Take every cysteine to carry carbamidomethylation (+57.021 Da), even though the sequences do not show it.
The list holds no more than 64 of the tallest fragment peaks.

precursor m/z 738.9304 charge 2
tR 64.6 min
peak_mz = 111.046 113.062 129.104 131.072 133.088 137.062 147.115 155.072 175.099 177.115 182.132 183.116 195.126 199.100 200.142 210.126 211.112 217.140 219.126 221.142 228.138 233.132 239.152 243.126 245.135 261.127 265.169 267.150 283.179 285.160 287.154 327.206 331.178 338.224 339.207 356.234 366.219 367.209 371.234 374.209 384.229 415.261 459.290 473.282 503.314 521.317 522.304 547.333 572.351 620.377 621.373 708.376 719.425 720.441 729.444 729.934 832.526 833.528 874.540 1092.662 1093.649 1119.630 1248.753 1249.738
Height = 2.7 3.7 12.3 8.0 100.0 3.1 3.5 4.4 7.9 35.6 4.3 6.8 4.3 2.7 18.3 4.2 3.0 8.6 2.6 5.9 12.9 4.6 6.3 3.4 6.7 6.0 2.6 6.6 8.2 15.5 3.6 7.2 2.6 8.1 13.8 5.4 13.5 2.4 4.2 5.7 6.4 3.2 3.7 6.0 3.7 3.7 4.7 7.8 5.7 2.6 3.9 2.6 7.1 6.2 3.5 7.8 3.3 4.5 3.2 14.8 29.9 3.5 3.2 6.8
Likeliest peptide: MLLNMTELLTVAK (0.90)
Precursor mass error: +25.1 ppm
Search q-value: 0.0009
Protein match: Ketose-bisphosphate aldolase (BTBSAS_50064, A0A1D2KES5)
Protein's organism: Brochothrix thermosphacta
Measured neutral mass: 1475.846 Da
Stretches of unproven order: M1-L2, L3-M5, T6-A12
Fragment matches:
  147.115 y1
  874.540 y8
  245.135 b2
  217.140 a2

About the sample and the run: Sample details: material: bacterial cells; medium: meat simulation medium; time: exponential growth phase. The sample was digested using trypsin. How were the spectra acquired? On Q Exactive HF-X, using HCD.